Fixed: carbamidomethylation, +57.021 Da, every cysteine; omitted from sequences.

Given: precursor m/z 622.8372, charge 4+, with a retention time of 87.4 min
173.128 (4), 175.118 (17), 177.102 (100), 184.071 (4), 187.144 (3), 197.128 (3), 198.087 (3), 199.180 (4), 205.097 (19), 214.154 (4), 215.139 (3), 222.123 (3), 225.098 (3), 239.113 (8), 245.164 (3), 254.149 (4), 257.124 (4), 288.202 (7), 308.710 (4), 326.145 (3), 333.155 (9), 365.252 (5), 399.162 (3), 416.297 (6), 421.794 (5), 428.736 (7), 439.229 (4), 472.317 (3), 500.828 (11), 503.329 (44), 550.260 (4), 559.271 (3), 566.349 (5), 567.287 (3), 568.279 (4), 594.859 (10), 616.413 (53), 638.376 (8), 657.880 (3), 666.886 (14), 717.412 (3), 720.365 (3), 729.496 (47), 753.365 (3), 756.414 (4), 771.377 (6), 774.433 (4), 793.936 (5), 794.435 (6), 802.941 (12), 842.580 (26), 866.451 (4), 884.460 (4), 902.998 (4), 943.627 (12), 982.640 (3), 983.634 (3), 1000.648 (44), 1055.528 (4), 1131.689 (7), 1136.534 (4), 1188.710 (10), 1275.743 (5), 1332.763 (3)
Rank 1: GFQLTHSLGGGTGSGMGTLLISKIR
Chance of being right: 50%
Also possible: GFQLTHSLGGGTGSGMGTLLLSKIR, 50%
Neutral mass: 2487.320 Da
Fragment ions (first sequence): 175.118 = y1; 177.102 = a2; 187.144 = internal LT-CO; 197.128 = internal LT-H2O; 205.097 = b2; 215.139 = internal LT; 225.098 = internal HS; 239.113 = internal TH; 288.202 = y2; 308.710 = y5++; 326.145 = internal THS; 333.155 = b3; 365.252 = y6++; 416.297 = y3; 421.794 = y7++; 439.229 = internal LTHS; 472.317 = y8++; 500.828 = y9++; 503.329 = y4; 566.349 = y10++; 594.859 = y11++; 616.413 = y5; 638.376 = y12++; 657.880 = y13-H2O++; 666.886 = y13++; 717.412 = y14++; 729.496 = y6; 753.365 = b7-H2O; 771.377 = b7; 774.433 = y16++; 793.936 = y17-H2O++; 794.435 = y17-NH3++; 802.941 = y17++; 842.580 = y7; 866.451 = b8-H2O; 884.460 = b8; 902.998 = y19++; 943.627 = y8; 982.640 = y9-H2O; 1000.648 = y9; 1055.528 = b11; 1131.689 = y10; 1188.710 = y11; 1275.743 = y12; 1332.763 = y13

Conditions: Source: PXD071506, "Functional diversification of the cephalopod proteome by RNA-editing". The study's record names Homo sapiens and Doryteuthis pealeii. The study examines how extensive ADAR-mediated RNA editing (protein recoding) in the squid Doryteuthis pealeii reshapes the proteome, covering protein abundance, stability, subcellular localization, post-translational modifications and enzyme activity. It uses multi-protease abundance proteomics, phosphoproteomics and solvent-shift assays, with follow-up functional work on edited variants of the E3 ligase MARCHF5. Enzyme used for proteolysis: trypsin. Fragment spectra were generated by HCD and measured on Orbitrap Exploris 480.